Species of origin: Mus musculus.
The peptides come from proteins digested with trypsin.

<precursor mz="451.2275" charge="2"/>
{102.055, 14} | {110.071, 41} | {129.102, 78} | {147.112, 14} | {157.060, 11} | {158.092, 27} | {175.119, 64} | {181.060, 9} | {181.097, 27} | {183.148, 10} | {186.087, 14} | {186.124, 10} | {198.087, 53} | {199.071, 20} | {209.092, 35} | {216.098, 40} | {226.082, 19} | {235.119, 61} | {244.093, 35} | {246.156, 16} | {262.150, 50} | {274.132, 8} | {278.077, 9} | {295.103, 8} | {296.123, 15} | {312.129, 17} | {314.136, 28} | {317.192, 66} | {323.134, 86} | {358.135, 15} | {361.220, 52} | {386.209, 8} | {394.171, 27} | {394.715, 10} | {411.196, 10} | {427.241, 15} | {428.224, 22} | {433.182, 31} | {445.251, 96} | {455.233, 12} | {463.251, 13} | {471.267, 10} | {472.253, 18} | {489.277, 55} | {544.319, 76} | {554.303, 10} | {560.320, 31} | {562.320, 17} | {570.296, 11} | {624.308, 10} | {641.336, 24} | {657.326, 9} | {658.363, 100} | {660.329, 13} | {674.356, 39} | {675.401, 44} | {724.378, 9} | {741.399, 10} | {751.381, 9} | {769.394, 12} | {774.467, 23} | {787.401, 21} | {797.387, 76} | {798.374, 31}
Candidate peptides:
1. [Formyl]-NTNVQAAR | low, 60%
2. NT[Formyl]NVQAAR | very low, 30%
Protein match: Carnitine O-palmitoyltransferase 1, muscle isoform (Cpt1b, Q924X2); Protein positions: 266-273; Organism: Mus musculus
Explained peaks (top candidate): y1-NH3+ 158.092, y1+ 175.119, a2+ 216.098, b2-H2O+ 226.082, b2+ 244.093, y2+ 246.156, y3+ 317.192, b3+ 358.135, y4-H2O+ 427.241, y4-NH3+ 428.224, y4+ 445.251, y5+ 544.319, y6-NH3+ 641.336, y6+ 658.363, y7-H2O+ 741.399